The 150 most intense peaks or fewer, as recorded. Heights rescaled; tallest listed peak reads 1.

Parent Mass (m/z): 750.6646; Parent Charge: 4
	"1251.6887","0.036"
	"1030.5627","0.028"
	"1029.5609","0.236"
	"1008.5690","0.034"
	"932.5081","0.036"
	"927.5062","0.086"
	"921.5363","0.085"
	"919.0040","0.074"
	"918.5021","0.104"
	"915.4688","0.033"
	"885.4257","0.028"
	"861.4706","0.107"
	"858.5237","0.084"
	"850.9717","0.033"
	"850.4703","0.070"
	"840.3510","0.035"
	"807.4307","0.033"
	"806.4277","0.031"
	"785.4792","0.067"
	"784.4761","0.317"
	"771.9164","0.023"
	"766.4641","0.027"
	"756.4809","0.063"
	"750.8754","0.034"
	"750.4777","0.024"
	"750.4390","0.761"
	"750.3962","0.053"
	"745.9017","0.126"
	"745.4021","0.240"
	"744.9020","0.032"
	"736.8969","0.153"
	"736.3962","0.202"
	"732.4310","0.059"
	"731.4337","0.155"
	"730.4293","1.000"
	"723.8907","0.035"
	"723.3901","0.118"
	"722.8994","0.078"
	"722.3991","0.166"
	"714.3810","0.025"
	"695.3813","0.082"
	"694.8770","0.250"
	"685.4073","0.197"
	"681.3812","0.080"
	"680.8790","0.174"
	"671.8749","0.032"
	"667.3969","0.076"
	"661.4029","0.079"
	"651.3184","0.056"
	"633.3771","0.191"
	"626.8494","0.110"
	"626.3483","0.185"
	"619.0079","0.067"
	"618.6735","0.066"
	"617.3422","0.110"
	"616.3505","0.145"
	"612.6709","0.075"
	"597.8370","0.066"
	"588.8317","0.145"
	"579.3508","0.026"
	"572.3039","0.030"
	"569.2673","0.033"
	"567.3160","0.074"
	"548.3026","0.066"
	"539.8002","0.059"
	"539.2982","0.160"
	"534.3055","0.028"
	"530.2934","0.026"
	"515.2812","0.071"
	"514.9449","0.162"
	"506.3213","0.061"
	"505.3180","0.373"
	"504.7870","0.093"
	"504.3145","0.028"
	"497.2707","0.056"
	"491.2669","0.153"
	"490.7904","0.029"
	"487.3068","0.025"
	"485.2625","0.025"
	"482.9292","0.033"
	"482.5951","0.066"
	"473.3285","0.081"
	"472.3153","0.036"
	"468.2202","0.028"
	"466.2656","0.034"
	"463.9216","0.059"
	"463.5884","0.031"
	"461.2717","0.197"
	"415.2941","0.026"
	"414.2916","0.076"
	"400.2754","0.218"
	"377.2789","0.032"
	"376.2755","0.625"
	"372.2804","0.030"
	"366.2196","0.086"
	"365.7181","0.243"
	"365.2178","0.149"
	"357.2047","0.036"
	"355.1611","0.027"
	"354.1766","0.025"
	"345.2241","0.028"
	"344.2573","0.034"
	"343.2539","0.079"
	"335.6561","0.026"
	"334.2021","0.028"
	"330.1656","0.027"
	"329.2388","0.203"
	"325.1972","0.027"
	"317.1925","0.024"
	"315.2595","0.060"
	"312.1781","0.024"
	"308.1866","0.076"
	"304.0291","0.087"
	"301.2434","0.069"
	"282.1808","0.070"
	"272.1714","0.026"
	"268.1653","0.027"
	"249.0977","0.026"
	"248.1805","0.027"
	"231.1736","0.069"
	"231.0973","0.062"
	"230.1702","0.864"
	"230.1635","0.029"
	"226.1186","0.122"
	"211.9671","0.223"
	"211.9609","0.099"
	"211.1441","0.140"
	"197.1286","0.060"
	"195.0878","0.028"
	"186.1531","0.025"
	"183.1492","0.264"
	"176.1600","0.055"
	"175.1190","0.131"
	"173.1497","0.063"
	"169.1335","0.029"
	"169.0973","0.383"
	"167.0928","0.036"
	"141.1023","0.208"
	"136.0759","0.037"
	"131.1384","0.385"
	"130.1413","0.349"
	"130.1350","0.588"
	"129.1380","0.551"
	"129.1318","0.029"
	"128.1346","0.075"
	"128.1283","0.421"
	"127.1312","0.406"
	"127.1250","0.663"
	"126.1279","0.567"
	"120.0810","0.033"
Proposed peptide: (tmt)-VAPTSVHSSVGHTPIATVPAMPQEK(tmt) [99%]
Formula: C127[13C]8H221N33[15N]2O39S; Error: -0.8 ppm; Bonds covered: 19 of 24; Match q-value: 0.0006; Observed mass: 2998.629 Da; Residues whose order the peaks leave open: P3-S5, P14-I15, A16-V18
Peaks accounted for: 730.43 y4, 230.17 whole tag, 127.13 reporter ion, 376.28 y1, 130.14 reporter ion, 126.13 reporter ion, 129.14 reporter ion, 128.13 reporter ion, 127.13 reporter ion, 131.14 reporter ion, 169.10 AP internal, 505.32 y2, 130.14 reporter ion, 784.48 b6, 183.15 PI-CO internal, 694.88 b12²⁺, 365.72 y4²⁺, 745.40 b13²⁺, 1029.56 y7, 400.28 b2, 141.10 AP-CO internal, 329.24 b1, 736.40 b13-H2O²⁺, 461.27 b7²⁺, 685.41 b5, 633.38 y3, 626.35 b11²⁺, 539.30 b9-H2O²⁺, 731.43 y4 M+1, 736.90 b13-H2O²⁺ M+1, 616.35 y3-NH3, 588.83 b10-H2O²⁺, 211.14 PI internal, 745.90 b13²⁺ M+1, 226.12 PQ internal, 626.85 b11²⁺ M+1, 617.34 b11-H2O²⁺, 861.47 y5, 504.79 b8²⁺, 927.51 b17-H2O²⁺, 366.22 y4²⁺ M+1, 921.54 b7, 695.38 b12²⁺ M+1, 308.19 y3-H2O²⁺, 667.40 b5-H2O, 128.13 reporter ion, 567.32 b15³⁺, 282.18 PIA internal, 850.47 b15²⁺, 301.24 a1, 231.17 whole tag M+1, 785.48 b6 M+1, 548.30 b9²⁺, 597.84 b10²⁺, 756.48 a6, 506.32 y2 M+1, 197.13 VP internal, 539.80 b9-H2O²⁺ M+1, 732.43 y4 M+2, 497.27 b13³⁺, 167.09 GH-CO internal, 1251.69 b11, 357.20 y4-NH3²⁺, 932.51 y6, 1008.57 b8, 850.97 b15²⁺ M+1, 377.28 y1 M+1, 463.59 b12³⁺, 372.28 a2, 129.13 reporter ion, 169.13 VP-CO internal, 1030.56 y7 M+1, 195.09 GH internal, 355.16 PQE internal, 268.17 VPA internal, 766.46 b6-H2O, 579.35 PIATVP internal, 487.31 y2-H2O, 317.19 y3²⁺

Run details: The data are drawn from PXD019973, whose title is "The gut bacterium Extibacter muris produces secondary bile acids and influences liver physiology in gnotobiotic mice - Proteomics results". organism=Mus musculus. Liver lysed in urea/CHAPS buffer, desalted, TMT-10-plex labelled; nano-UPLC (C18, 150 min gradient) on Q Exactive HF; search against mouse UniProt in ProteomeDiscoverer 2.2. Sample conditions: material: liver. Digestion protease: trypsin. These spectra were measured on Q Exactive HF.